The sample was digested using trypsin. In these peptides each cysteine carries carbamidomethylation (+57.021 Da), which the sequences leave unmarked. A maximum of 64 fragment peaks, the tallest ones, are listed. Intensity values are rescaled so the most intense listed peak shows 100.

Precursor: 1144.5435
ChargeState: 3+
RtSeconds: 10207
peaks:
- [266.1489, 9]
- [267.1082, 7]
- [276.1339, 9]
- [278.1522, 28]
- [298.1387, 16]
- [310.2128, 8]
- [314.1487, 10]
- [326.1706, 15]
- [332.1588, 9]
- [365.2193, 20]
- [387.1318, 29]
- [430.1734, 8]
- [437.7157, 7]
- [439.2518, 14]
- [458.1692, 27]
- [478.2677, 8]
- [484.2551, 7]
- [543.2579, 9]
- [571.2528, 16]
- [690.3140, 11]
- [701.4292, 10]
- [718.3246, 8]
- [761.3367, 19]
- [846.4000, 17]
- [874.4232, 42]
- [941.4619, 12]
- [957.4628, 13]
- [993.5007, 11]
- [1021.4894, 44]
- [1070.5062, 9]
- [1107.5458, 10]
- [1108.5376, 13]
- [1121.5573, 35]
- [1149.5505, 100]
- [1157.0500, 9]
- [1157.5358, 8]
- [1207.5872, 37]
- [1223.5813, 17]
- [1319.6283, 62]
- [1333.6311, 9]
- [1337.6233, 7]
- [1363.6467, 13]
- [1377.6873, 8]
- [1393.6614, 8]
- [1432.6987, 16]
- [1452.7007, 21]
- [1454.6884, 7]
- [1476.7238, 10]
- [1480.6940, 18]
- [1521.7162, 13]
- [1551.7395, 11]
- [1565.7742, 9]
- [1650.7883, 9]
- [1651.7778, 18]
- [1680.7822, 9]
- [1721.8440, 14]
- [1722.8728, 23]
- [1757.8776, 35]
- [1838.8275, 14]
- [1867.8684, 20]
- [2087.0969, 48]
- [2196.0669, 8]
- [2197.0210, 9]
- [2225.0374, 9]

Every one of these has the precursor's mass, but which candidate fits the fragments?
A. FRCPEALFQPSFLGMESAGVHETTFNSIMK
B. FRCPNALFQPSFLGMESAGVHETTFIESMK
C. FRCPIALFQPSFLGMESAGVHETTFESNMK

FRCPEALFQPSFLGMESAGVHETTFNSIMK, labeled A. Totals of matched b and y ions: 18 for A, 3 for B and 2 for C.

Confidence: firm, 99%
Assignments:
278.1522 → y2
298.1387 → internal PEA
314.1487 → internal PSF-H2O
332.1588 → internal PSF
387.1318 → internal CPE
437.7157 → b7^2
458.1692 → internal CPEA
478.2677 → y4
543.2579 → b4-H2O
690.3140 → b5
761.3367 → b6
874.4232 → b7
941.4619 → y8
1021.4894 → b8
1070.5062 → y9
1121.5573 → a9
1149.5505 → b9
1207.5872 → y10
1333.6311 → b11
1363.6467 → y12
1452.7007 → a12
1480.6940 → b12
1521.7162 → y14
1650.7883 → b14
1651.7778 → b14 isotope
1838.8275 → y17
2225.0374 → b20